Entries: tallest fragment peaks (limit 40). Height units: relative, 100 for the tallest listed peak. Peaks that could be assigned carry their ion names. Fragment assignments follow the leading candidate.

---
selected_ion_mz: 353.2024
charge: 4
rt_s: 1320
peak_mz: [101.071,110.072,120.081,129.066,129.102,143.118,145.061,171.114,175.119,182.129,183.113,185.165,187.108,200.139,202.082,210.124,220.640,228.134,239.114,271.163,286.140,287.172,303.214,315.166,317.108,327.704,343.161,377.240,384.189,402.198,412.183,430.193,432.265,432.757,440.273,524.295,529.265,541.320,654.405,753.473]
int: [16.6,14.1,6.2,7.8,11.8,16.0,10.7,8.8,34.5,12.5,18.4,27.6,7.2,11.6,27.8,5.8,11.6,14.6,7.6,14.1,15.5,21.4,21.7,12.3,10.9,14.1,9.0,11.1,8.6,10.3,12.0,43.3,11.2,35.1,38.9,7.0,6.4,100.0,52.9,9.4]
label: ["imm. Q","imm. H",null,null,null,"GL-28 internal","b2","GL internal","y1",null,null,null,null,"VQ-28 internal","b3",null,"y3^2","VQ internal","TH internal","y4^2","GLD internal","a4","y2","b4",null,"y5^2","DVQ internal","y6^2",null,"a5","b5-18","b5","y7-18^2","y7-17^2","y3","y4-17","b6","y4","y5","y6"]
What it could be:
1. SGGLDVQVITHKR	confident
Mass error: +1.3 ppm | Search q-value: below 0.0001 | Taxon: Sordaria macrospora | Residues whose order the peaks leave open: S1-G2

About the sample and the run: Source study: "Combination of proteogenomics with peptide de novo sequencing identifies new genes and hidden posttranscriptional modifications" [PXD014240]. Organism of origin: Sordaria macrospora. Recorded for this sample: strain: R19027 (wild type); genotype: wild type; genome: PRJNA391581; material: mycelium; time: 7 days; medium: BMM liquid medium; method: trypsin digestion, pH 8. The sample was digested using trypsin.